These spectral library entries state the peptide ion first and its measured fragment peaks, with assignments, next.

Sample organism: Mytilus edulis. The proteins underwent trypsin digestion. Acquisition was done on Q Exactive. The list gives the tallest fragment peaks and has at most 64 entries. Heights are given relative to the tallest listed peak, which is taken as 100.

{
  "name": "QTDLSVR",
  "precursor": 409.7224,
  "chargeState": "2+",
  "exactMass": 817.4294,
  "data": [[70.066,32],[72.081,28,"V immonium"],[74.060,10,"T immonium"],[83.061,14],[84.045,23,"Q-NH3 immonium"],[84.081,22],[86.097,100,"L/I immonium"],[87.055,2],[88.040,9,"D immonium"],[101.071,10,"a1"],[102.055,7],[110.071,14],[112.087,3,"R-NH3 immonium"],[115.086,4],[116.070,4],[120.081,14],[129.066,5],[129.102,21],[130.086,11],[136.076,22],[140.070,21],[147.113,17],[158.092,8,"y1-NH3"],[159.112,6,"SV-CO internal"],[167.081,6],[173.128,4,"LS-CO internal"],[175.119,36,"y1"],[183.112,9,"LS-H2O internal"],[183.149,4],[184.108,19],[185.092,15],[187.107,9,"SV internal"],[195.075,11],[199.180,4],[200.139,3],[201.123,16,"LS internal"],[202.118,2,"a2"],[204.134,4],[212.103,9,"b2-H2O"],[213.086,8,"b2-NH3"],[226.117,4],[229.118,3,"DL internal"],[234.144,3],[234.167,4],[257.159,2,"y2-NH3"],[274.187,14,"y2"],[294.181,6],[296.136,3],[304.162,4],[307.143,5],[310.102,3],[327.130,7,"b3-H2O"],[344.194,4,"y3-NH3"],[361.219,62,"y3"],[391.712,13],[400.716,41,"precursor-H2O^2+"],[474.303,35,"y4"],[509.231,4],[519.221,4],[534.248,4],[571.317,6,"y5-H2O"],[589.329,40,"y5"],[591.284,4],[690.377,9,"y6"]]
}
Est. probability: 0.99

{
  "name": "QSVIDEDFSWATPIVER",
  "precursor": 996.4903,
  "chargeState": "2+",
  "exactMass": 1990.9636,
  "data": [[139.191,5],[140.777,6],[140.990,6],[146.725,6],[147.111,6],[155.036,6],[159.090,6,"W immonium"],[175.118,19,"y1"],[180.077,7],[198.086,32,"b2-H2O"],[201.121,10,"ID-CO internal"],[205.792,8],[211.143,7,"PI internal"],[216.098,31,"b2"],[229.117,10,"ID internal"],[245.075,12,"DE internal"],[279.142,10],[297.155,34,"b3-H2O"],[298.135,10,"b3-NH3"],[314.010,9],[315.165,33,"b3"],[386.200,8,"y3-NH3"],[417.103,8],[422.066,9],[480.244,10],[485.287,10],[525.266,13,"b5-H2O"],[540.470,9],[596.341,11,"y5-NH3"],[613.365,100,"y5"],[714.417,12,"y6"],[776.664,11],[785.446,49,"y7"],[971.525,56,"y8"],[1058.554,78,"y9"],[1059.571,15],[1089.849,11],[1187.614,15,"y10-H2O"],[1205.631,65,"y10"],[1243.603,11],[1320.664,53,"y11"],[1449.687,48,"y12"],[1564.720,91,"y13"],[1565.746,67],[1677.799,47,"y14"]]
}
Est. probability: 0.99

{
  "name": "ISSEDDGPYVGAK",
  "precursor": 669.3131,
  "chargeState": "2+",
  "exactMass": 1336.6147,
  "data": [[102.055,15,"E immonium"],[110.071,5],[126.054,7],[129.065,8,"GA internal"],[129.102,25,"y1-H2O"],[130.086,12,"y1-NH3"],[132.076,11],[136.076,20,"Y immonium"],[141.102,8],[147.076,8,"SS-CO internal"],[147.112,23,"y1"],[157.060,9,"SS-H2O internal"],[169.096,9],[171.075,11],[173.128,59,"a2"],[175.071,13,"SS internal"],[175.118,9],[183.112,18,"b2-H2O"],[189.086,23,"SE-CO internal"],[199.071,8,"SE-H2O internal"],[201.105,6],[201.122,34,"b2"],[207.112,11],[217.081,25,"SE internal"],[233.126,4,"PY-CO internal"],[235.107,9],[244.164,8],[261.121,8,"PY internal"],[270.144,16,"b3-H2O"],[275.081,14],[275.170,60,"y3"],[286.102,10],[300.136,9],[314.097,8,"SED-H2O internal"],[318.143,8,"GPY internal"],[332.107,9,"SED internal"],[371.174,4],[374.238,42,"y4"],[388.162,9],[433.171,4,"DGPY internal"],[474.236,8],[532.237,4],[537.300,4,"y5"],[621.307,9],[634.355,31,"y6"],[647.262,9],[691.375,100,"y7"],[736.296,4],[743.350,7],[806.403,46,"y8"],[832.403,10],[851.329,16],[903.440,18],[921.428,77,"y9"],[950.391,10],[974.475,9],[1032.460,9,"y10-H2O"],[1038.473,10],[1050.462,22,"y10"],[1064.482,4],[1105.508,8],[1137.503,55,"y11"],[1206.511,11],[1224.533,61,"y12"]]
}
Est. probability: 0.99

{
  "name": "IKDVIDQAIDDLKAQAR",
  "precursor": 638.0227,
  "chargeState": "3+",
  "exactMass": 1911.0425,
  "data": [[136.075,37],[144.079,6],[147.112,17],[155.081,9],[157.133,9,"AI-CO internal"],[159.092,11],[173.128,13],[175.118,23,"y1"],[183.149,8],[185.127,10,"AI internal"],[185.164,66,"VI-CO internal"],[187.107,17,"DV-CO internal"],[187.144,9],[199.180,13],[201.122,12,"ID-CO internal"],[203.064,9],[203.117,9],[213.159,18,"VI internal"],[215.102,10,"DV internal"],[215.138,11],[226.118,15],[227.101,13],[228.132,9],[229.116,11,"ID internal"],[242.148,10],[244.092,15,"DQ internal"],[343.712,10,"y6^2+"],[357.213,12,"b3"],[416.264,11],[424.728,19],[439.908,11],[445.251,79,"y4"],[482.257,10],[501.243,23],[551.307,15],[573.344,45,"y5"],[600.322,17,"y16^3+"],[605.827,12,"y11-H2O^2+"],[606.315,17,"y11-NH3^2+"],[622.357,16],[686.432,35,"y6"],[703.358,16],[728.886,38,"y13^2+"],[750.361,15],[760.395,15],[763.377,11],[770.407,12],[801.456,52,"y7"],[856.463,12],[916.486,100,"y8"],[1029.570,51,"y9"],[1100.601,54,"y10"],[1116.542,15],[1176.180,13],[1212.671,17],[1228.669,20,"y11"],[1343.681,23,"y12"],[1785.301,17]]
}
Est. probability: 0.99